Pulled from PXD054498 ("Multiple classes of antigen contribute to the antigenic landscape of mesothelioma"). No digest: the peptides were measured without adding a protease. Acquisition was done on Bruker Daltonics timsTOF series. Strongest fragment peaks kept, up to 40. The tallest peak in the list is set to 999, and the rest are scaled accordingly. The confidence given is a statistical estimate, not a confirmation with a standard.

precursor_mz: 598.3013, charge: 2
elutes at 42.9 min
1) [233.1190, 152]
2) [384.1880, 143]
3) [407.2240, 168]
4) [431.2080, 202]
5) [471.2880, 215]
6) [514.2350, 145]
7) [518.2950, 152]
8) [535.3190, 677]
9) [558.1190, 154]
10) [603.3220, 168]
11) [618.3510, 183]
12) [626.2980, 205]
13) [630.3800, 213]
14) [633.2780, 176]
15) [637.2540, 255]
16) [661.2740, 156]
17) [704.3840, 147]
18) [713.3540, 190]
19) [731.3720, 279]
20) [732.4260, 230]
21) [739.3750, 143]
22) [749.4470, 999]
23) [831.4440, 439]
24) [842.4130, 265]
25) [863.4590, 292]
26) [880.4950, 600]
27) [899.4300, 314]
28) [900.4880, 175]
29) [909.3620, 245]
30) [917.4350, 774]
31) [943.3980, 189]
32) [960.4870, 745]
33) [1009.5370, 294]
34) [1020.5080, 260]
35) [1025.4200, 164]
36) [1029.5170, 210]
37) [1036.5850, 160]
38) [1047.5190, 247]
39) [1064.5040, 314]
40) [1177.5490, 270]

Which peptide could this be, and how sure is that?
GEEMTLKQFL
Confidence in the match: secure, 99%
Competing matches: -

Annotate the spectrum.
407.2240 y3; 471.2880 int. TLKQ; 518.2950 y4-NH3; 535.3190 y4; 633.2780 a6; 661.2740 b6; 732.4260 y6-NH3; 749.4470 y6; 863.4590 y7-NH3; 880.4950 y7; 899.4300 b8-H2O; 917.4350 b8; 1009.5370 y8; 1064.5040 b9